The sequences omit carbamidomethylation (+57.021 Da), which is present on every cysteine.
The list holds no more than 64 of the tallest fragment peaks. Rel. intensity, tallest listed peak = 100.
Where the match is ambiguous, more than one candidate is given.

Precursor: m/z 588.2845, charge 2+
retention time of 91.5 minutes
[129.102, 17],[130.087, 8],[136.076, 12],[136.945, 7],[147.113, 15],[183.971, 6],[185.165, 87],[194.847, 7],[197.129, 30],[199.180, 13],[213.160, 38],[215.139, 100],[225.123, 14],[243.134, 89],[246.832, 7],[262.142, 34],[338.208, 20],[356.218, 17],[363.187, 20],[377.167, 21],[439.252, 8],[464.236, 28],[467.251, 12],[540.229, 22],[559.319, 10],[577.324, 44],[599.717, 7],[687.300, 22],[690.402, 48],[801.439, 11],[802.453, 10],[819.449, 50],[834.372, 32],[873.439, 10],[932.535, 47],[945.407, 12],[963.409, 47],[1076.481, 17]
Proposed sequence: VLEFFYDDK
Reliability: 99%
Intensity explained: 38%
Bonds covered: 8 of 8
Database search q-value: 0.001
Source protein: Glucosidase II subunit alpha (RvY_07925-1, A0A1D1V411)
Residues: 904-912
Organism: Ramazzottius varieornatus
Measured neutral mass: 1174.554 Da
Residues whose order the peaks leave open: none
Peak annotations: 147.11 -> y1, 262.14 -> y2, 377.17 -> y3, 540.23 -> y4, 687.30 -> y5, 834.37 -> y6, 963.41 -> y7, 1076.48 -> y8, 213.16 -> b2, 129.10 -> y1-H2O, 130.09 -> y1-NH3, 945.41 -> y7-H2O, 185.17 -> a2, 136.08 -> imm. Y

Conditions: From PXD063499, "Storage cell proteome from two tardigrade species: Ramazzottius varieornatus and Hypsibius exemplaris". Organisms in this study: Ramazzottius varieornatus and Hypsibius exemplaris. Recorded for this sample: material: storage cells; treatment: starved 48 h. Protease for the digest: trypsin. Recorded with HCD fragmentation (instrument: Orbitrap Exploris 480).